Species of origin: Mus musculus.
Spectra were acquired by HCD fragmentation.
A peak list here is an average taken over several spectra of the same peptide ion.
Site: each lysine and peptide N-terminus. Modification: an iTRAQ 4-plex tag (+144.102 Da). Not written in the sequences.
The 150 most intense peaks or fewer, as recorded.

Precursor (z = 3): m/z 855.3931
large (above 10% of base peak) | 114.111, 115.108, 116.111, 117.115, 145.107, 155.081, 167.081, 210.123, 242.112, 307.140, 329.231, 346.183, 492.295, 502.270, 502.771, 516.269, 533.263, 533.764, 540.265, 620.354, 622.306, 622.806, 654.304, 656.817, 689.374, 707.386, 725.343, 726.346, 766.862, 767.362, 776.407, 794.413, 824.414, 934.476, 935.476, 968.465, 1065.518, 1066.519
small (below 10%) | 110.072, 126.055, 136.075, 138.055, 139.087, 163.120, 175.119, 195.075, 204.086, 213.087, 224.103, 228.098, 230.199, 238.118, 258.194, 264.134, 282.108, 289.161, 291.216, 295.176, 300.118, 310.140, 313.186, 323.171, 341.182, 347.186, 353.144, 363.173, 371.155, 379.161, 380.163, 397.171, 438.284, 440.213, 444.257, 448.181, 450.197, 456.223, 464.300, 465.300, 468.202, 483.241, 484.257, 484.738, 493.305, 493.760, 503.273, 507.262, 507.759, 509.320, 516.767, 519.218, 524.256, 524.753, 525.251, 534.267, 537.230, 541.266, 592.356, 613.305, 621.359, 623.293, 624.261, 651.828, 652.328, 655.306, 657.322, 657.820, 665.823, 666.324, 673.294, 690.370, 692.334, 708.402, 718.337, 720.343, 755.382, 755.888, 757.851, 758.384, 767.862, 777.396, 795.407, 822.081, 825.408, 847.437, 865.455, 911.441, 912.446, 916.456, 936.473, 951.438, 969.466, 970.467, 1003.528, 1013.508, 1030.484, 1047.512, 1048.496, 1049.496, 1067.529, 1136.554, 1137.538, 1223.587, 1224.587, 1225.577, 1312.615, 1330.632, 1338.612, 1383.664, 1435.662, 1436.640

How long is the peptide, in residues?
25 residues.

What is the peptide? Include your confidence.
IAYQSSAS[+79.9663]PPDSAPGSVANGHGGGR 0.99

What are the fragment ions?
110.072: immonium H, 114.111: reporter, 115.108: reporter, 116.111: reporter, 117.115: reporter, 136.075: immonium Y, 145.107: tag ion, 155.081: internal-PG, 175.119: y1, 213.087: internal-PD, 224.103: internal-PGS-H2O, 230.199: a1, 242.112: internal-PGS, 258.194: b1, 282.108: internal-PDS-H2O, 289.161: y3, 300.118: internal-PDS, 310.140: internal-PPD, 329.231: b2, 341.182: internal-PGSV, 346.183: y4, 347.186: y4 isotope, 363.173: y8(2+), 371.155: internal-PDSA, 379.161: internal-YQS, 380.163: internal-ANGH, 397.171: internal-PPDS, 450.197: internal-AYQS, 456.223: y10(2+), 464.300: a3, 465.300: a3 isotope, 468.202: internal-PPDSA, 483.241: y5, 484.738: y11(2+), 492.295: b3, 493.305: b3 isotope, 524.256: y12-H2O(2+), 524.753: y12-NH3(2+), 525.251: y12-NH3(2+) isotope, 533.263: y12(2+), 533.764: y12(2+) isotope, 534.267: y12(2+) 2nd isotope, 540.265: y6, 541.266: y6 isotope, 592.356: a4, 620.354: b4, 621.359: b4 isotope, 654.304: y7, 655.306: y7 isotope, 689.374: b5-H2O, 690.370: b5-H2O isotope, 707.386: b5, 708.402: b5 isotope, 718.337: y16(2+), 725.343: y8, 726.346: y8 isotope, 757.851: y17-H2O(2+), 766.862: y17(2+), 767.362: y17(2+) isotope, 767.862: y17(2+) 2nd isotope, 776.407: b6-H2O, 777.396: b6-NH3, 794.413: b6, 795.407: b6 isotope, 824.414: y9, 825.408: y9 isotope, 847.437: b7-H2O, 865.455: b7, 911.441: y10, 912.446: y10 isotope, 934.476: b8-H3PO4, 935.476: b8-H3PO4 isotope, 936.473: b8-H3PO4 2nd isotope, 951.438: y11-NH3, 968.465: y11, 969.466: y11 isotope, 970.467: y11 2nd isotope, 1047.512: y12-H2O, 1048.496: y12-NH3, 1049.496: y12-NH3 isotope, 1065.518: y12, 1066.519: y12 isotope, 1067.529: y12 2nd isotope, 1136.554: y13, 1223.587: y14, 1224.587: y14 isotope, 1225.577: y14 2nd isotope, 1330.632: b12-H3PO4, 1338.612: y15, 1435.662: y16

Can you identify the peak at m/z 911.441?
The signal at m/z 911.441 corresponds to y10, namely the last 10 residues (SVANGHGGGR), charge 1+.

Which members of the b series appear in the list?
b1, b2, b3, b4, b5, b6 and b7.

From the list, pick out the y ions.
y1, y3, y4, y5, y6, y7, y8, y9, y10, y11, y12, y13, y14, y15, y16 and y17.

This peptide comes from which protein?
Ubiquitin-associated protein 2 (Ubap2, Q91VX2), residues 627 to 651.